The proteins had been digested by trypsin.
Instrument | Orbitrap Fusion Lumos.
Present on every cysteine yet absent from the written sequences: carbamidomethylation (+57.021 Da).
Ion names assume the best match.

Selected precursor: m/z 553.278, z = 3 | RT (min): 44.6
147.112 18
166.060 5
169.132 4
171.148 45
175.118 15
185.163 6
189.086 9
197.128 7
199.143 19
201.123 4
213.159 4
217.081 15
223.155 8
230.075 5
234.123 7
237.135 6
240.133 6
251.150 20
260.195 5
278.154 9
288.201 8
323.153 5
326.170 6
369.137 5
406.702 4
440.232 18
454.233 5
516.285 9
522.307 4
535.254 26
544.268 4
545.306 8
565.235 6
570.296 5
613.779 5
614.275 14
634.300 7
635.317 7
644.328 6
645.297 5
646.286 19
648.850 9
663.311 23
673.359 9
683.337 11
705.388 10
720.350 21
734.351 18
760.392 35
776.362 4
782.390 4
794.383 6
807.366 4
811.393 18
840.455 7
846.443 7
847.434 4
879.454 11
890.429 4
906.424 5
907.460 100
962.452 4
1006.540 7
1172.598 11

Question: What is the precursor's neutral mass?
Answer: Neutral mass: 1656.812 Da; formula: (m/z − 1.00728) × 3.

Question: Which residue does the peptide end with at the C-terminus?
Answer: K, that is, lysine.

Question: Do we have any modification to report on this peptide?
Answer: No, there is none to report.

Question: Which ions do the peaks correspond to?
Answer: y1 147.112 | b2 230.075 | y2 278.154 | y6-H2O++ 323.153 | internal PLD 326.170 | b8-NH3++ 454.233 | y5 535.254 | y6-H2O 645.297 | y6-NH3 646.286 | y6 663.311 | y7 734.351 | b7 811.393 | y8 847.434 | b8-NH3 907.460 | y9 962.452 | y11 1172.598

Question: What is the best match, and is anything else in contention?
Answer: NDQKPLDLAQGAEMK 0.99

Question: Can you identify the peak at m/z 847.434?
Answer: At m/z 847.434 the ion is y8, which denotes the last 8 residues (LAQGAEMK), charge 1+.

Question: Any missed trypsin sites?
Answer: None.

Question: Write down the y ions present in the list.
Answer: y1, y2, y5, y6, y7, y8, y9 and y11.

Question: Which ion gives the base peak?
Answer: The peak at m/z 907.460 is assigned to b8-NH3, which represents the first 8 residues (NDQKPLDL), charge 1+ after loss of ammonia.